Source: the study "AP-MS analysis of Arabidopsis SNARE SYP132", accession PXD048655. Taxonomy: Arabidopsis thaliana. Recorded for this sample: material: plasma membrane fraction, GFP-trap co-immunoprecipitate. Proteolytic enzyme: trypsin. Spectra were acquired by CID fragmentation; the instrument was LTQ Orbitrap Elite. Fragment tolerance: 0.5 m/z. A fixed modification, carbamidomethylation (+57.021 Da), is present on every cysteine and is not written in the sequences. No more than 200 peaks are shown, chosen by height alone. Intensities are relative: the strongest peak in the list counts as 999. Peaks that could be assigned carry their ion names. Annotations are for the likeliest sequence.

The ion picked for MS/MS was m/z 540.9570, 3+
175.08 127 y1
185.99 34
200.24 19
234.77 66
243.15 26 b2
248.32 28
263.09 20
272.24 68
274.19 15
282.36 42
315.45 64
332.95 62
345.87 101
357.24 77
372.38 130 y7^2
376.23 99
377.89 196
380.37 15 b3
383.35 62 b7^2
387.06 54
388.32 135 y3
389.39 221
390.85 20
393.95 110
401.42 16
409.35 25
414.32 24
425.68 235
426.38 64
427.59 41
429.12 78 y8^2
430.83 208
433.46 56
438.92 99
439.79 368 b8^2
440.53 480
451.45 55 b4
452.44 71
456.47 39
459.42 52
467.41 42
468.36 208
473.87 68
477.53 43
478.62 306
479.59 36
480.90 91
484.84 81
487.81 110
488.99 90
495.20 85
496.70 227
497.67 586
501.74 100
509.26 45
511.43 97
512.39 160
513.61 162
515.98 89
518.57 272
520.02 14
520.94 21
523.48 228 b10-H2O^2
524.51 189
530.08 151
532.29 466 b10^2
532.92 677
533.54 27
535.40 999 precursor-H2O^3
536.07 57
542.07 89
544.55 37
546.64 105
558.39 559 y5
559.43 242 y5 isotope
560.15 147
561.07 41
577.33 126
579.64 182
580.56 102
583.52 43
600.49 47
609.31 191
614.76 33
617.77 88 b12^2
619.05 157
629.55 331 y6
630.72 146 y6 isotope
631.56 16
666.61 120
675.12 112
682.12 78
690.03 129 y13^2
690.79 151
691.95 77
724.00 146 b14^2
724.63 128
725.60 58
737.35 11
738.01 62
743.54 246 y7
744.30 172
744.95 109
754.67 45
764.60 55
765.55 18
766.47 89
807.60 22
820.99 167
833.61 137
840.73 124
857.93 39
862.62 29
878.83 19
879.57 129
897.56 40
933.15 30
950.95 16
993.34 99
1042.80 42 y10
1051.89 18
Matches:
1. NKHAQGEINAGINVR 0.99
Formula: C67H113N25O22
Theoretical neutral mass: 1619.8492 Da
Error: -0.0 ppm
Intensity explained: 31%
Bond coverage: 10 of 14
Neutral mass: 1619.849 Da
Residues the ladder does not order: N1-K2, G6-E7, G11-I12, N13-V14